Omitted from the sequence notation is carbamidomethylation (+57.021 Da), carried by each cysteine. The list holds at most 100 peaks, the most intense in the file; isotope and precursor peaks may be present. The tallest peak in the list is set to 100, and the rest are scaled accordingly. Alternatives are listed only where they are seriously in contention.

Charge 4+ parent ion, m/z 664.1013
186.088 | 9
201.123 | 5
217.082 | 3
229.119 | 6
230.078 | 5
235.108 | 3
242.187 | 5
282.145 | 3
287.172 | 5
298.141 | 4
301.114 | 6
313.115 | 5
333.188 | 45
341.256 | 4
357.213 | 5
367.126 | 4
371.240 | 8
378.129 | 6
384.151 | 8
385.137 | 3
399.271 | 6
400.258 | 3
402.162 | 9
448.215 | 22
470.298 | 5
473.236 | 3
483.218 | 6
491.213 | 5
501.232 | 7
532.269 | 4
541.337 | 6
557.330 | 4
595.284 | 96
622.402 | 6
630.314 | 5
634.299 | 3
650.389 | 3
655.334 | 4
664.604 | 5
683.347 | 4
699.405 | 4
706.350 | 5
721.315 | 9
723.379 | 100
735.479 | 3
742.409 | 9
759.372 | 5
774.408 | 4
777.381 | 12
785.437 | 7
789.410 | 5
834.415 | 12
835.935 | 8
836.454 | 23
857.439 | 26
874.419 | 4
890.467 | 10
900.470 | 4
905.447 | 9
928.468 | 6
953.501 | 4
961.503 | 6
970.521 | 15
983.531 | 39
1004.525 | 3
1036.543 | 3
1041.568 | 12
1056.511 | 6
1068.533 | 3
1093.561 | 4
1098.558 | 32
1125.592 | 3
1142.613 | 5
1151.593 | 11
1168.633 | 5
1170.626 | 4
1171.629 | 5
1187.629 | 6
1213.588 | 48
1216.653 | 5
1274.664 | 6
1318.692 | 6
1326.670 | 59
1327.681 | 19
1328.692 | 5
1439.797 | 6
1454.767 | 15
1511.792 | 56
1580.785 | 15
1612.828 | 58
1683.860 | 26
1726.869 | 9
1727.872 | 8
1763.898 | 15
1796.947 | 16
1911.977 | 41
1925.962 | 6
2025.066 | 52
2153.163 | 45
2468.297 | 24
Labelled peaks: {"333.188": "y3 +TGR", "448.215": "y4 +D", "595.284": "y5 +F", "298.141": "y5++", "723.379": "y6 +K", "836.454": "y7 +I", "983.531": "y8 +F", "1098.558": "y9 +D", "1213.588": "y10 +D", "1326.670": "y11 +I", "1454.767": "y12 +K", "1511.792": "y13 +G", "1612.828": "y14 +T", "1683.860": "y15 +A", "1796.947": "y16 +L", "1911.977": "y17 +D", "2025.066": "y18 +I", "2153.163": "y19 +K", "2468.297": "y22 +DTV", "186.088": "b2 +AN", "301.114": "b3 +D", "402.162": "b4 +T", "501.232": "b5 +V", "742.409": "b7 +KI", "857.439": "b8 +D", "970.521": "b9 +L", "1041.568": "b10 +A", "1142.613": "b11 +T", "835.935": "b16++", "774.408": "b21+++", "706.350": "y6-NH3", "890.467": "y16-NH3++", "1004.525": "y18-NH3++", "1168.633": "y21-NH3++", "384.151": "b4-H2O", "385.137": "b4-NH3", "483.218": "b5-H2O", "953.501": "b9-NH3", "1125.592": "b11-NH3", "900.470": "b17-H2O++", "473.236": "a5", "201.123": "TV internal", "217.082": "DT internal", "229.119": "ID internal", "230.078": "ND internal", "242.187": "KI internal", "287.172": "TGK internal", "341.256": "VKI internal", "357.213": "KID internal", "378.129": "DDF internal", "400.258": "TGKI internal", "470.298": "KIDL internal", "491.213": "IDDF internal", "1327.681": "y11 isotope", "1328.692": "y11 2nd isotope"}
Rank 1: ANDTVKIDLATGKIDDFIKFDTGR
Certainty: secure, 99%
Also possible: n/a
Modifications: none
Calculated monoisotopic mass: 2652.3759 Da
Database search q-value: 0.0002
Observed mass: 2652.376 Da
Order not shown by the fragments: A1-N2, T22-R24
Likely also present: GHSHIVQDVTISADGAYALSASWDR/4 at m/z 664.82, with y5 634.299, y7 834.415, b8 874.419, y8 905.447

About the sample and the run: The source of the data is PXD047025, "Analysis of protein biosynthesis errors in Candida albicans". Organism: Candida albicans. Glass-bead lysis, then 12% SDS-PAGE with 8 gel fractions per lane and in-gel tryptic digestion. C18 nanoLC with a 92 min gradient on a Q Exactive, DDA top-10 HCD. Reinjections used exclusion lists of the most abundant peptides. Sample details: strain: T0; genotype: wild type; material: cells; medium: YPD; time: exponential phase (OD 1.0-1.5). The digesting enzyme was trypsin. The mass spectrometer was Q Exactive.